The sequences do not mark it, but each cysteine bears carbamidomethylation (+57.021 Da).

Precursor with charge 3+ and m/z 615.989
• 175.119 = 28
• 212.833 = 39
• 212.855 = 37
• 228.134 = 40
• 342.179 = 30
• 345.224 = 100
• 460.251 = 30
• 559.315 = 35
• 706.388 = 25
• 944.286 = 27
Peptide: VQNVLPSMEAAFVDIGR
Certainty: 0.90
Close rivals: -
Theoretical neutral mass: 1844.9455 Da
Intensity explained: 74%
Bond coverage: 7 of 16
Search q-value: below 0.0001
Measured neutral mass: 1844.945 Da
Order not shown by the fragments: V1-Q2, V4-A11, I15-G16
Fragment matches: 175.119 y1, 228.134 b2, 342.179 b3, 345.224 y3, 460.251 y4, 559.315 y5, 706.388 y6

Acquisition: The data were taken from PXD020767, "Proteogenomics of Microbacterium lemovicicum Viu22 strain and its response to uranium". The sample comes from Microbacterium sp. LEw-1055. The digestion used trypsin. Recorded on Q Exactive HF.